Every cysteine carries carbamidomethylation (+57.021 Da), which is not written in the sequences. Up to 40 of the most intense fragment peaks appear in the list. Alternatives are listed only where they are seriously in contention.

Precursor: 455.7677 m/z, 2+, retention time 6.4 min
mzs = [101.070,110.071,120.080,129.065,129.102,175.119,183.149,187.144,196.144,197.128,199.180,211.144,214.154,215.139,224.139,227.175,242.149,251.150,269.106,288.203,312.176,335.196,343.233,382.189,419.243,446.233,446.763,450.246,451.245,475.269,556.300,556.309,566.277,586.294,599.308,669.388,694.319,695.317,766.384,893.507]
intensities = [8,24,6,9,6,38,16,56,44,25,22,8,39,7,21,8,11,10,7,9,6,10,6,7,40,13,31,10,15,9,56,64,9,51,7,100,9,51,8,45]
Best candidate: QIIHMLR 99%
Mods: none | Theoretical neutral mass: 909.5218 Da | Explained intensity: 49% | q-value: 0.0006 | Measured neutral mass: 909.521 Da | Order taken from the database: Q1-I2
Peak assignments:
| m/z | ion |
|---|---|
| 175.12 | y1 |
| 288.20 | y2 |
| 419.24 | y3 |
| 556.30 | y4 |
| 669.39 | y5 |
| 335.20 | y5(2+) |
| 242.15 | b2 |
| 224.14 | b2-H2O |
| 475.27 | b4-NH3 |
| 101.07 | a1 |
| 214.15 | a2 |
| 446.76 | parent-H2O(2+) |
| 199.18 | internal II-CO |
| 227.18 | internal II |
| 251.15 | internal IH |
| 269.11 | internal HM |
| 382.19 | internal IHM |
| 110.07 | imm H |

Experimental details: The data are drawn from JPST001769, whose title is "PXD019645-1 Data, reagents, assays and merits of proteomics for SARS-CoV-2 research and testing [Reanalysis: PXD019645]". Enzyme used for proteolysis: trypsin. Measurements were performed with Orbitrap Fusion Lumos as the instrument.